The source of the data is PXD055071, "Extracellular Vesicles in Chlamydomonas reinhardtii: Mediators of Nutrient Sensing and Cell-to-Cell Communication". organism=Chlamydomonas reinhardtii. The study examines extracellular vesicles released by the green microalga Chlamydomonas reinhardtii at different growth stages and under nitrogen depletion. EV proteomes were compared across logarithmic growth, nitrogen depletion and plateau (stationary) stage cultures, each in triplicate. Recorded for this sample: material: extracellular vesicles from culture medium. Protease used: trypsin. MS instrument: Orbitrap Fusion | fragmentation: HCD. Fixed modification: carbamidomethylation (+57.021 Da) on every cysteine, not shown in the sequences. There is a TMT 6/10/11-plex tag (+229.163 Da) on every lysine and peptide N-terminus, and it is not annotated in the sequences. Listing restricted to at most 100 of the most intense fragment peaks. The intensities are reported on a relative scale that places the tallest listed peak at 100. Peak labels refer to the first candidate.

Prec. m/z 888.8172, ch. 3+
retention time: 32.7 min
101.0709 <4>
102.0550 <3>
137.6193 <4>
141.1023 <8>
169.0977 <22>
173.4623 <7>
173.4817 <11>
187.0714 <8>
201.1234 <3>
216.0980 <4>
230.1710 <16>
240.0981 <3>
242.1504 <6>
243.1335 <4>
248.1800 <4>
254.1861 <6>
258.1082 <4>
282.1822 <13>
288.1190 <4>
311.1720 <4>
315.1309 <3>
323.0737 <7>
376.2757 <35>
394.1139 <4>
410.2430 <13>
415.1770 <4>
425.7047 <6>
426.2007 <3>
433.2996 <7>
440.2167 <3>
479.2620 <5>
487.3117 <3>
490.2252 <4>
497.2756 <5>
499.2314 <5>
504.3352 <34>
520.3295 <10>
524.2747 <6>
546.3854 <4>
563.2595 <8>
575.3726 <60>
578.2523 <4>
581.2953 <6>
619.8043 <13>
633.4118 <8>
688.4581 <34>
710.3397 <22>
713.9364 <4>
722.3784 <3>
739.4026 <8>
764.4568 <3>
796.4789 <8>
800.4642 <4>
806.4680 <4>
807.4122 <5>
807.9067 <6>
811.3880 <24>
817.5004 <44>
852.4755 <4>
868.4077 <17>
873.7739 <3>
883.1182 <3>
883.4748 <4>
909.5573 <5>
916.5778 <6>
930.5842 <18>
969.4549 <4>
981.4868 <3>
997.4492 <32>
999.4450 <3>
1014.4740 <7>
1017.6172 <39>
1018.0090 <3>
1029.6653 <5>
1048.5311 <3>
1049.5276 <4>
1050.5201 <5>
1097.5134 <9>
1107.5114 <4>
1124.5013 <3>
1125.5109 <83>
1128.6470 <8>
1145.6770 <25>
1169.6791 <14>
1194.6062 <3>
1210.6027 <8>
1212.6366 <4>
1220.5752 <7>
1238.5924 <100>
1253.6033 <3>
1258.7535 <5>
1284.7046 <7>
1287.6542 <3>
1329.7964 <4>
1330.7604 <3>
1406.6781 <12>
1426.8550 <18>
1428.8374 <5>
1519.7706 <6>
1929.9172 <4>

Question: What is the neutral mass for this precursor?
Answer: 2663.430 Da, found by subtracting 1.00728 from the m/z and multiplying the difference by 3.

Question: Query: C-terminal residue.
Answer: Lysine, written K.

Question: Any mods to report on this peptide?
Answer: Modifications to report: none.

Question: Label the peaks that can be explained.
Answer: {"376.2757": "y1 +K", "504.3352": "y2 +Q", "575.3726": "y3 +A", "688.4581": "y4 +I", "817.5004": "y5 +E", "930.5842": "y6 +L", "1017.6172": "y7 +S", "1145.6770": "y8 +Q", "1258.7535": "y9 +I", "1329.7964": "y10 +A", "1426.8550": "y11 +P", "524.2747": "b2 +YM", "581.2953": "b3 +G", "710.3397": "b4 +E", "811.3880": "b5 +T", "868.4077": "b6 +G", "997.4492": "b7 +E", "1125.5109": "b8 +Q", "1238.5924": "b9 +L", "1406.6781": "b11 +PA", "1519.7706": "b12 +I", "487.3117": "y2-NH3", "1128.6470": "y8-NH3", "1220.5752": "b9-H2O", "969.4549": "a7", "1097.5134": "a8", "1210.6027": "a9", "141.1023": "int(PA-CO)", "169.0977": "int(PA)", "187.0714": "int(GE)", "201.1234": "int(SL)", "216.0980": "int(QS)", "240.0981": "int(EQ-H2O)", "242.1504": "int(QL)", "243.1335": "int(LE)", "258.1082": "int(EQ)", "282.1822": "int(LPA)", "288.1190": "int(GET)", "315.1309": "int(GEQ)", "410.2430": "int(QLPA)", "497.2756": "int(PAIQS)", "101.0709": "immonium Q", "102.0550": "immonium E", "230.1710": "whole tag"}

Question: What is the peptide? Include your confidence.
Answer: YMGETGEQLPAIQSLEIAQK
How sure: 0.99

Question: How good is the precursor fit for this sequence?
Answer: Calculation gives m/z 888.8155, hence an error of +1.9 ppm.

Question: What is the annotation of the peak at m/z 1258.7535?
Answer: m/z 1258.7535 is identified as y9, representing the last 9 residues (IQSLEIAQK), charge 1+.